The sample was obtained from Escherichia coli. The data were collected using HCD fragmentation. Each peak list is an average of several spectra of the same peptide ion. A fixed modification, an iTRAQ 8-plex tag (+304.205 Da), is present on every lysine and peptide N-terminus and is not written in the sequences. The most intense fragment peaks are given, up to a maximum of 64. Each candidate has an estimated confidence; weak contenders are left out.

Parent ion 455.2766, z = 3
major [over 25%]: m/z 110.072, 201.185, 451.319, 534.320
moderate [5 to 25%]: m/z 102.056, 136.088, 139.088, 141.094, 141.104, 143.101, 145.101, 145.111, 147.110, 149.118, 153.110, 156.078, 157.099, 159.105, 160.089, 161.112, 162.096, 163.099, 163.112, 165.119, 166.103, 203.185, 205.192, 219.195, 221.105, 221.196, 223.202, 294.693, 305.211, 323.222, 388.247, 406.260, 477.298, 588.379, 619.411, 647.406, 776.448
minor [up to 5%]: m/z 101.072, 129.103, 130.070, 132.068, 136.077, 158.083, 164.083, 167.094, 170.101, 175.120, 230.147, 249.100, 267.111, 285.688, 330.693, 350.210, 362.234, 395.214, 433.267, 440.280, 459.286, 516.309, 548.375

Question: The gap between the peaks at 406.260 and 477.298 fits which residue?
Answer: The spacing of 71.038 matches alanine (A), whose residue mass is 71.037.

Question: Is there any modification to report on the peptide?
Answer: No, nothing to report.

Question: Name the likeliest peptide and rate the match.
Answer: TAGLEHK [99%]

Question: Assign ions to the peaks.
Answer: 102.06 [imm E] | 110.07 [imm H] | 294.69 [y2²⁺] | 305.21 [whole tag] | 350.21 [y3-H2O²⁺] | 406.26 [b1] | 451.32 [y1] | 459.29 [b2-H2O] | 477.30 [b2] | 516.31 [b3-H2O] | 534.32 [b3] | 588.38 [y2] | 619.41 [a4] | 647.41 [b4] | 776.45 [b5]

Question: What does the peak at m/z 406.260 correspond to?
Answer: m/z: 406.260 | Ion: b1 | Description: the first residue (T), charge 1+

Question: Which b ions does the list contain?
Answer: b1, b2, b3, b4 and b5.

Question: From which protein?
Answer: Nitrate/nitrite sensor protein NarX (narX, P0AFA2), residues 238 to 244.